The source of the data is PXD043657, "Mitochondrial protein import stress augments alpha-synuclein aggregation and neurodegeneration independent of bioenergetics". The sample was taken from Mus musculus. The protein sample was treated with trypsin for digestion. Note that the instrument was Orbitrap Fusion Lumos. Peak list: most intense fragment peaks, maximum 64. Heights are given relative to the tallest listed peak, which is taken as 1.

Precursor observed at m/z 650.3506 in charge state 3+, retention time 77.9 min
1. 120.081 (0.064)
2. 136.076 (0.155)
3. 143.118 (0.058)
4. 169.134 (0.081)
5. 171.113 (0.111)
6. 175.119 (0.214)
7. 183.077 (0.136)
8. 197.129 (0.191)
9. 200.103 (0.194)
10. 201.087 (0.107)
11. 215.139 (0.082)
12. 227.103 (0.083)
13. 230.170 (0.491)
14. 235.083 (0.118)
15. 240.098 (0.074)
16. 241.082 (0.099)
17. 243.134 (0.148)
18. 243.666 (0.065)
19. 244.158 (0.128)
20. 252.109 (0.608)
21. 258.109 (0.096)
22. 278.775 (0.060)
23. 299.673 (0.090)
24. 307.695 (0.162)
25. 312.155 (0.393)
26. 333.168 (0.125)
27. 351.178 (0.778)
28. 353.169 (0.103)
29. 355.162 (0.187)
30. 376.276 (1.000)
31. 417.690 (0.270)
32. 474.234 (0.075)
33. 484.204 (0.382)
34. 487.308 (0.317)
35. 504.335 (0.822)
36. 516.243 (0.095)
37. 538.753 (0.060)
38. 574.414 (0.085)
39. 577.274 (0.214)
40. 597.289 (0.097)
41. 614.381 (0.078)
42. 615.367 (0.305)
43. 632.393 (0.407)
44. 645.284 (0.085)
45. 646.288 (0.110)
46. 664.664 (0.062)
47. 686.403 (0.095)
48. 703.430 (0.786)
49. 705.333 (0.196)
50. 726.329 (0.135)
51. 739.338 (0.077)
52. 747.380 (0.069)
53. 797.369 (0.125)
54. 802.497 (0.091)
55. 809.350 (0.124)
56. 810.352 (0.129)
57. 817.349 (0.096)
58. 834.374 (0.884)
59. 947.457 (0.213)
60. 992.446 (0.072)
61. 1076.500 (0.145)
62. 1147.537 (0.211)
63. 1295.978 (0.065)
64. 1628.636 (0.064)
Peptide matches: {"NHVPEQELEAVAQQK(tmt)": "near certain"}
Formula: C81[13C]4H138N23[15N]O28; Monoisotopic mass: 1948.0217 Da; Precursor error: +4.2 ppm; Explained intensity: 81%; Bonds covered: 12 of 14; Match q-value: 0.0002; Measured neutral mass: 1948.030 Da
Fragment annotation:
y1	376.276
y2	504.335
y3	632.393
y4	703.430
y5	802.497
b2	252.109
b3	351.178
b5	577.274
b6	705.333
b6++	353.169
b7	834.374
b7++	417.690
b8	947.457
b8++	474.234
b9	1076.500
b9++	538.753
b10	1147.537
y2-NH3	487.308
y2-NH3++	244.158
y3-H2O	614.381
y3-NH3	615.367
y4-NH3	686.403
b2-NH3	235.083
b3-H2O	333.168
b7-NH3	817.349
internal AV-CO	143.118
internal VP-CO	169.134
internal AV	171.113
internal EA-H2O	183.077
internal VP	197.129
internal AQ	200.103
internal EA	201.087
internal EL-CO	215.139
internal PE	227.103
internal EQ-H2O	240.098
internal EL	243.134
internal EQ	258.109
internal PEQ	355.162
internal PEQE	484.204
internal PEQEL	597.289
internal PEQELE	726.329
tag ion	230.170